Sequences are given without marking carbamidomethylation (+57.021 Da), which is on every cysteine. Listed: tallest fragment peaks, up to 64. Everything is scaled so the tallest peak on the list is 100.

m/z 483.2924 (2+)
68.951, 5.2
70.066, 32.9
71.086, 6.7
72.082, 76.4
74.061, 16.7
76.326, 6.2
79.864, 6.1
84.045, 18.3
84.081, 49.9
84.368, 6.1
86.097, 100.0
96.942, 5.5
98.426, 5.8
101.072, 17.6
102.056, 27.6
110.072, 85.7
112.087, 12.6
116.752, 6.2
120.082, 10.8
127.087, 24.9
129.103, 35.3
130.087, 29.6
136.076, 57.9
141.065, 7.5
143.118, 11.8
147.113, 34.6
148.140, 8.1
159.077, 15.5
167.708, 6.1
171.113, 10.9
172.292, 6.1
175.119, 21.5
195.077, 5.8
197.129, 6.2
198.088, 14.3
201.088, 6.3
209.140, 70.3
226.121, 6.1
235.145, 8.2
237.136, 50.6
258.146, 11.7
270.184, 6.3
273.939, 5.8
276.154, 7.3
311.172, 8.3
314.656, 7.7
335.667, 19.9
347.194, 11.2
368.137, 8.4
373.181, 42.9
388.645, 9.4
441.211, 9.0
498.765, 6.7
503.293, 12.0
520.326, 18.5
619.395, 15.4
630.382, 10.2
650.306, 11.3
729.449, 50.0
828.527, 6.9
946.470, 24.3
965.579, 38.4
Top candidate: HVVAIVAEK
Confidence in the match: 0.99
Other candidates: none
Modifications: none
Molecular formula: C44H76N12O12
Mass error: -0.3 ppm
Bonds covered: 7 of 8
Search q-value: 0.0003
Protein match: 2-C-methyl-D-erythritol 2,4-cyclodiphosphate synthase (ispF, P57708)
Location: 79-87
Protein's organism: Pseudomonas aeruginosa
Measured neutral mass: 964.570 Da
Ion assignments:
- Imm-L/I, 86.097
- Imm-H, 110.072
- Imm-V, 72.082
- a2, 209.140
- b2, 237.136
- y7, 729.449
- Imm-K-NH3, 84.081
- prec, 965.579
- y1-H2O, 129.103
- y1, 147.113
- y1-NH3, 130.087
- Imm-E, 102.056
- b5, 520.326
- Imm-E-H2O, 84.045
- b6, 619.395
- internal VA-CO, 143.118
- y2-H2O, 258.146
- y3, 347.194
- internal VA, 171.113
- y6, 630.382
- y2, 276.154
- y8, 828.527
- internal AE, 201.088
- internal VVA, 270.184

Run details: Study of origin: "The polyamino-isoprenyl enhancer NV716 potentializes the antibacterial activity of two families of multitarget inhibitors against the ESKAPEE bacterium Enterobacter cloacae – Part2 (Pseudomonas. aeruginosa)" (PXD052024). The sample material stems from Pseudomonas aeruginosa BWHPSA046. Experimental condition: strain: PAO1; material: total cell lysate; extract: streptavidin enrichment of desthiobiotin-clicked proteins. The digesting enzyme was trypsin. The experiment used Q Exactive Plus as its mass spectrometer. These are deconvoluted peaks, so an ion of higher charge, the precursor included, can appear at its 1+ m/z.